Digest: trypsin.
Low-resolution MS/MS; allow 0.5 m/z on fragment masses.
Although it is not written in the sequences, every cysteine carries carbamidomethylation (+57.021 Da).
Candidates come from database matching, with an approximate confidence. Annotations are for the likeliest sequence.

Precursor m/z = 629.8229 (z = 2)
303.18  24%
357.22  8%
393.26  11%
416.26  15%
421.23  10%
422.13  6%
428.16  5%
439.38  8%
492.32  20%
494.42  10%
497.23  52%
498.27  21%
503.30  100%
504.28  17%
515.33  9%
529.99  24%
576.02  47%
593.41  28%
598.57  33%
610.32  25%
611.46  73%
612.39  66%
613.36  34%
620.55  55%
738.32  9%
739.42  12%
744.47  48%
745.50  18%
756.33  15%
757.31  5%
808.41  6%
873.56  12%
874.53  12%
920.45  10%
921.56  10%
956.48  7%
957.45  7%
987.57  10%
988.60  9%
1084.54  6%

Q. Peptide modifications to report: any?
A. None to report.

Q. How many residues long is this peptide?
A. 11 residues in total.

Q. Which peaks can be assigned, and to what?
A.
mz,ion
303.18,y2
416.26,y3
428.16,y7-H2O^2+
494.42,y8^2+
497.23,b5-H2O
498.27,b5-H2O M+1
503.30,y4
504.28,y4 M+1
515.33,b5
529.99,y9^2+
610.32,b6-H2O
620.55,p-H2O^2+
738.32,b7-H2O
739.42,b7-NH3
744.47,y6
745.50,y6 M+1
756.33,b7
757.31,b7 M+1
873.56,y7
956.48,b9
987.57,y8
1084.54,b10

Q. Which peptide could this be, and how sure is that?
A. EAANELQSIQR (prob. 0.99)